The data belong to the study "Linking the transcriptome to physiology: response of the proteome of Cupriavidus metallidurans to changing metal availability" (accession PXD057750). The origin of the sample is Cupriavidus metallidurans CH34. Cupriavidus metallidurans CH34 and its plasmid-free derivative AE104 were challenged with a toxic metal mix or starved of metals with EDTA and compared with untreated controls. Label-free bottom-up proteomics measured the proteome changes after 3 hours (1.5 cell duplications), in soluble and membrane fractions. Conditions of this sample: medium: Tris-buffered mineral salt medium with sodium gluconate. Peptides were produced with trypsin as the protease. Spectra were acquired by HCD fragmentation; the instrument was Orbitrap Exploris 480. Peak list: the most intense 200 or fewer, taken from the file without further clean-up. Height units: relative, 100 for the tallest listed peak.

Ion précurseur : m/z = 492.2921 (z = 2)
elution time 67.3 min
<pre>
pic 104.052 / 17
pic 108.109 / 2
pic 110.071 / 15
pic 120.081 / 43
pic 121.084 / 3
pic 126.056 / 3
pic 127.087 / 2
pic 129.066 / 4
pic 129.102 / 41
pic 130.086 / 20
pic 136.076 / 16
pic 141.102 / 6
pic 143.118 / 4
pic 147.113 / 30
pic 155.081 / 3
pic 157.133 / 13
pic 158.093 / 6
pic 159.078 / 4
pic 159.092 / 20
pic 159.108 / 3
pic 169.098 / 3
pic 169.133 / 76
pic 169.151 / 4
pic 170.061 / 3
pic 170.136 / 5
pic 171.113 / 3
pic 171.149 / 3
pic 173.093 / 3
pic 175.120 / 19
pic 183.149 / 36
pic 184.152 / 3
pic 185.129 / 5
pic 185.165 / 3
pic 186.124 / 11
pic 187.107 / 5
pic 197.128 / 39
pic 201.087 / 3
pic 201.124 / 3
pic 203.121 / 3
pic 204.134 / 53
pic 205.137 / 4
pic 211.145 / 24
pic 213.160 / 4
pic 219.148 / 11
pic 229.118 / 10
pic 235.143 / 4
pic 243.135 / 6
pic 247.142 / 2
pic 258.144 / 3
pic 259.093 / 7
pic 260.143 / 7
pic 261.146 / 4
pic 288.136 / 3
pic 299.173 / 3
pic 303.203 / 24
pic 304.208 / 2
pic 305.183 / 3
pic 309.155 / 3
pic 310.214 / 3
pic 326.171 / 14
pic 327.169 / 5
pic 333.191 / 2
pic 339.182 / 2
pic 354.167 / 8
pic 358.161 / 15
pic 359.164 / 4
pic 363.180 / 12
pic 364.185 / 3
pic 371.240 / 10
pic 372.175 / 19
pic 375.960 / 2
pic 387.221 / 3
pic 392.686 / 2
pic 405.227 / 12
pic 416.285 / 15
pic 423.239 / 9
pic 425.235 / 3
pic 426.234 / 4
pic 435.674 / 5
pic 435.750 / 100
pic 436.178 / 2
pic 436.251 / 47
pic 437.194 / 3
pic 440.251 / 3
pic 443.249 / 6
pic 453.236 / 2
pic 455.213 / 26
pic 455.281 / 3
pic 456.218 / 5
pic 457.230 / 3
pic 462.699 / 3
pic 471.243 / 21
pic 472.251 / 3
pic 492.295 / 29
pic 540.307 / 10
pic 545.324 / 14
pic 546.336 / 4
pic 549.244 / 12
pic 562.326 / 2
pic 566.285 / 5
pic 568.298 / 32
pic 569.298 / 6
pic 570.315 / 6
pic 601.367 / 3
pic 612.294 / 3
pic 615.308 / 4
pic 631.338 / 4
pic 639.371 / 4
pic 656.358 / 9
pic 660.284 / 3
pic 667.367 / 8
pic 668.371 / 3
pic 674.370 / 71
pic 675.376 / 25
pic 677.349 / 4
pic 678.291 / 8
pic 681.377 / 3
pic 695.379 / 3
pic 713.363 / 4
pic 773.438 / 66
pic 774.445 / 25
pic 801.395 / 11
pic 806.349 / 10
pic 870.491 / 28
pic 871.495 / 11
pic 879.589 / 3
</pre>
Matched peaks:
y1-H2O 129.102
y1-NH3 130.086
y1 147.113
int PV-CO 169.133
int PV-CO 13C 170.136
a2 183.149
a2 13C 184.152
int LV-CO 185.165
y2-H2O 186.124
y2-NH3 187.107
int PV 197.128
int VE-CO 201.124
y2 204.134
y2 13C 205.137
b2 211.145
int LV 213.160
int VE 229.118
int EL 243.135
int EE 259.093
y3 303.203
y3 13C 304.208
b3 310.214
int PVE 326.171
int EEL-H2O 354.167
int VEE 358.161
int VEE 13C 359.164
int EEL 372.175
y7(2+) 387.221
y4 416.285
y8(2+) 435.750
y8(2+) 13C 436.251
int PVEE 455.213
int PVEE 13C 456.218
int VEEL 471.243
int VEEL 13C 472.251
prec(2+) 492.295
y5 545.324
b5 568.298
b5 13C 569.298
y6-H2O 656.358
int PVEELV 667.367
int PVEELV 13C 668.371
y6 674.370
y6 13C 675.376
b6 681.377
y7 773.438
y7 13C 774.445
y8 870.491
y8 13C 871.495
Best hit: LPVEELVGK 0.99
Precursor mass error: -0.3 ppm; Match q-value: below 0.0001; From protein: DNA gyrase subunit B (gyrB, Q1LSI7); Position in protein: 375-383; Species: Cupriavidus metallidurans